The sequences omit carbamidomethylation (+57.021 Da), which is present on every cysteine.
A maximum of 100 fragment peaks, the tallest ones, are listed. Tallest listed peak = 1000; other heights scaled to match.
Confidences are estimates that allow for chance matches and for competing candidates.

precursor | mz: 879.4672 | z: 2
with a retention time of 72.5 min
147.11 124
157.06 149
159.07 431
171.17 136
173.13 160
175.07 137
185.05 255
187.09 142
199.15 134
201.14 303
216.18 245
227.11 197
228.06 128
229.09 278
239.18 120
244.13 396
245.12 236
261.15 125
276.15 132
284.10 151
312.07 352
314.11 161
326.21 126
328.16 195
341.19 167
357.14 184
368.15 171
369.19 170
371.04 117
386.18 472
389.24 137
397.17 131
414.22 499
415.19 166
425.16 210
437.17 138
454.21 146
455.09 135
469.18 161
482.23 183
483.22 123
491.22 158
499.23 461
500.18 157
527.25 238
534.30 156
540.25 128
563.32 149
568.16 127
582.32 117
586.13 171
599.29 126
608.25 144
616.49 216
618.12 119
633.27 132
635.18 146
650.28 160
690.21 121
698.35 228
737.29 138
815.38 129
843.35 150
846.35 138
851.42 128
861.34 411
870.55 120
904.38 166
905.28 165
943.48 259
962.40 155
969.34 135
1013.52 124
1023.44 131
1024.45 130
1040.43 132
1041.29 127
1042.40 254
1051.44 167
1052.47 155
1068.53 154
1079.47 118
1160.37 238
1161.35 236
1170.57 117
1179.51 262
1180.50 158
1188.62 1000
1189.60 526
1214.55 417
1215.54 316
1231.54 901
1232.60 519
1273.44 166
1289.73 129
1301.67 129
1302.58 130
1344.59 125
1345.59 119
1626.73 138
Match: GIGWLPEGSVEVMR(+0.98)VK
P(correct): 0.70
Neutral mass: 1756.920 Da
Peak assignments: y11 1231.54; y11 isotope 1232.60; b4 414.22; a4 or y3-NH3 386.18; a5 499.23; W immonium 159.07; y11-NH3 1214.55; y7 861.34; y11-NH3 isotope 1215.54; y2-NH3 229.09; b5 527.25; b4 isotope 415.19; y4 534.30; y7-H2O 843.35; b2 171.17; y5 633.27; y12 1344.59; y1 147.11; p-H2O^2+ 870.55; y12 isotope 1345.59

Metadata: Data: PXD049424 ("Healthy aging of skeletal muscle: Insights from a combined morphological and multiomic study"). The biological material was derived from Homo sapiens. Experimental condition: material: skeletal muscle biopsy; clinical group: healthy (no neuromuscular disorder); extract: whole tissue protein lysate, tryptic digest. Proteolysis was carried out with trypsin. Spectra were recorded on Orbitrap Fusion Lumos using HCD fragmentation. Low-resolution MS/MS; allow 0.5 m/z on fragment masses.